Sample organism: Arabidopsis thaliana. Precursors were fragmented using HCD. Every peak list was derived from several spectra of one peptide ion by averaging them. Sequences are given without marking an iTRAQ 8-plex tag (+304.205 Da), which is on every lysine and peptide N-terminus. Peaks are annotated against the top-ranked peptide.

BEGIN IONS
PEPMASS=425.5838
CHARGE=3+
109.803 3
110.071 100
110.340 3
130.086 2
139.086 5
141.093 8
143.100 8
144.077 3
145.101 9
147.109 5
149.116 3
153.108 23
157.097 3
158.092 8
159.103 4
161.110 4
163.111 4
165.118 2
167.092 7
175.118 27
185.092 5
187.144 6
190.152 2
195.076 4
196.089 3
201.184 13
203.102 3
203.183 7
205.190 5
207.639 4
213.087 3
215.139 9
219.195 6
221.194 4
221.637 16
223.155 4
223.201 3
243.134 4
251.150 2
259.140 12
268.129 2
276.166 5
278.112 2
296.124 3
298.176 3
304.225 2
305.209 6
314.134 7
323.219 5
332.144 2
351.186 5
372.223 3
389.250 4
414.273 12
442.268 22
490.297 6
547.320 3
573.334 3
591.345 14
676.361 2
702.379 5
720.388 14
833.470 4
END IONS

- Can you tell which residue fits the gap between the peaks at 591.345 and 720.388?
  Gap: 129.043 | Match: glutamate (E) | Residue mass: 129.043

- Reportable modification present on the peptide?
  The answer is no.

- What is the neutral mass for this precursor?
  Neutral mass = 3 × (m/z − 1.00728) = 1273.730 Da.

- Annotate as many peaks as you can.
  110.071  immonium H
158.092  y1-NH3
175.118  y1
185.092  internal-TT-H2O
187.144  internal-TL-CO
203.102  internal-TT
215.139  internal-TL
221.637  b1²⁺
243.134  internal-IE
259.140  y2-NH3
276.166  y2
305.209  intact tag
314.134  internal-ETT-H2O
332.144  internal-ETT
372.223  y3-NH3
389.250  y3
414.273  a1
442.268  b1
490.297  y4
573.334  y5-H2O
591.345  y5
702.379  y6-H2O
720.388  y6
833.470  y7

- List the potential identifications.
  HIETTLTR
ID confidence: 99%

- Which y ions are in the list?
  y1, y2, y3, y4, y5, y6 and y7.

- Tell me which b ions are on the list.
  b1.

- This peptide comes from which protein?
  Heat shock 70 kDa protein 7, chloroplastic (HSP70-7, Q9LTX9), residues 366 to 373; number of other genes with the same peptide: 1.